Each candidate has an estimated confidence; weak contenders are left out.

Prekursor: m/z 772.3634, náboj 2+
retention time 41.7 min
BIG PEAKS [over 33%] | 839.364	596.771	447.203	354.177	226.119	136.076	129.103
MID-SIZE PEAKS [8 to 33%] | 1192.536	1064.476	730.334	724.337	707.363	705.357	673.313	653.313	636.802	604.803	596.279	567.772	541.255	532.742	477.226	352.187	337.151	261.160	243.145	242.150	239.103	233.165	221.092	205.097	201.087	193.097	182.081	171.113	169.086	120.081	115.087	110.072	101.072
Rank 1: SGSHGGLQDPQQLGY
Estimated confidence: firm
Molecular formula: C65H98N20O24 | Precursor error: +3.9 ppm | Share of listed intensity explained: 61% | Bonds covered: 7 of 14 | Order not shown by the fragments: S1-L7, P10-Q11
Peaks accounted for:
Imm-Q	101.072
Imm-H	110.072
Imm-Y	136.076
GL internal	171.113
y_1	182.081
y_2-H2O	221.092
PQ internal	226.119
y_2	239.103
LQ internal	242.150
y_3	352.187
PQQ internal	354.177
b_11^2+	532.742
b_7	596.279
b_12^2+	596.771
b_13^2+	653.313
b_14-NH3^2+	673.313
y_6	705.357
b_8	724.337
b_9	839.364
b_11	1064.476
b_12	1192.536

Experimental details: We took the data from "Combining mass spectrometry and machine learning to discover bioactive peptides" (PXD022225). organism=Mus musculus. The sample: material: brain; strain: C57BL/KS; genotype: Lepr db/+; health: lean control; time: age 15 weeks. The peptides under study were measured in the absence of a protease digestion step. These are HCD spectra.